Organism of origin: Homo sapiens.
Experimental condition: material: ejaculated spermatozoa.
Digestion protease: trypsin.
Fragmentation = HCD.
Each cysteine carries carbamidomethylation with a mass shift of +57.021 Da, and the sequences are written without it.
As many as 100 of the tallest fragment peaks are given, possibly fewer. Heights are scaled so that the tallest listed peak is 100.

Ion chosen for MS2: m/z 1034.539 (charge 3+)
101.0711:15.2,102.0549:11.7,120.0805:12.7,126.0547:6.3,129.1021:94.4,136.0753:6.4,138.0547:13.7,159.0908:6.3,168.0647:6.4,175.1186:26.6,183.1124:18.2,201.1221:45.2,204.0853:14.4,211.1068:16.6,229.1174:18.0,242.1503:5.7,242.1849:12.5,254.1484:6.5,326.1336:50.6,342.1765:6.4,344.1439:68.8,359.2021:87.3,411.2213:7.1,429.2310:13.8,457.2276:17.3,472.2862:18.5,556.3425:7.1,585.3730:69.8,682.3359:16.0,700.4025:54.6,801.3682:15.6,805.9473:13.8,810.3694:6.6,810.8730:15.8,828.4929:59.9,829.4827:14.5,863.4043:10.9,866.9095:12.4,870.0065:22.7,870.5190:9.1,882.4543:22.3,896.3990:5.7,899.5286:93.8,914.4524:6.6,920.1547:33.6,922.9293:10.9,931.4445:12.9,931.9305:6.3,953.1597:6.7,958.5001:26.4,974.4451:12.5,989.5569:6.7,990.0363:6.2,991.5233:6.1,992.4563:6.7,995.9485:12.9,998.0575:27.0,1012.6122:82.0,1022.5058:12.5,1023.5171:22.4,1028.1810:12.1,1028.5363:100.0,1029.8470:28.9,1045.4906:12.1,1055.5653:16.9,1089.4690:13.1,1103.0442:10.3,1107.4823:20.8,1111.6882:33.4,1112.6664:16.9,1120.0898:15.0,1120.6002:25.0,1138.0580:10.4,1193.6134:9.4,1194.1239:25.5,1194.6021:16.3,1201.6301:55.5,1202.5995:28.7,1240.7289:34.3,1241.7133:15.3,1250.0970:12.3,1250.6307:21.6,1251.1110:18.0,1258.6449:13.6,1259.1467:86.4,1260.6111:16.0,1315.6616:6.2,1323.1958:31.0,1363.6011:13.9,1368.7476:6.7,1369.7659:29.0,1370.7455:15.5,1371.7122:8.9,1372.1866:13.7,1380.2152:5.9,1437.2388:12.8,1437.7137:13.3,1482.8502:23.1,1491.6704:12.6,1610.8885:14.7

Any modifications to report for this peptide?
Yes, list deamidation on Q16.

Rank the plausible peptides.
EVDLKDYEDQQKQLEQ(deam)VIAKDLLPSR (prob. 99%)

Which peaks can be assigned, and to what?
175.1186  y1 +R
359.2021  y3 +PS
472.2862  y4 +L
585.3730  y5 +L
700.4025  y6 +D
828.4929  y7 +K
899.5286  y8 +A
1012.6122  y9 +I
1111.6882  y10 +V
556.3425  y10++
1240.7289  y11 +Q(deam)
1369.7659  y12 +E
1482.8502  y13 +L
1610.8885  y14 +Q
805.9473  y14++
870.0065  y15++ +K
998.0575  y17++ +QQ
1055.5653  y18++ +D
1120.0898  y19++ +E
1259.1467  y21++ +DY
1323.1958  y22++ +K
920.1547  y23+++ +L
1437.2388  y24++ +D
958.5001  y24+++
991.5233  y25+++ +V
229.1174  b2 +EV
344.1439  b3 +D
457.2276  b4 +L
863.4043  b7 +KDY
992.4563  b8 +E
1107.4823  b9 +D
1363.6011  b11 +QQ
1491.6704  b12 +K
810.3694  b13++ +Q
866.9095  b14++ +L
931.4445  b15++ +E
995.9485  b16++ +Q(deam)
1045.4906  b17++ +V
1201.6301  b20++ +IAK
1315.6616  b22++ +DL
1372.1866  b23++ +L
342.1765  y3-NH3
989.5569  y17-NH3++
1370.7455  y23-H2O++
211.1068  b2-H2O
326.1336  b3-H2O
682.3359  b6-H2O
974.4451  b8-H2O
1089.4690  b9-H2O
801.3682  b13-H2O++
922.9293  b15-NH3++
1250.0970  b21-H2O++
1250.6307  b21-NH3++
102.0549  a1
201.1221  a2
429.2310  a4
1028.5363  p-H2O+++
242.1503  int. QL
242.1849  int. LK
101.0711  Q immonium
136.0753  Y immonium
1120.6002  y19++ isotope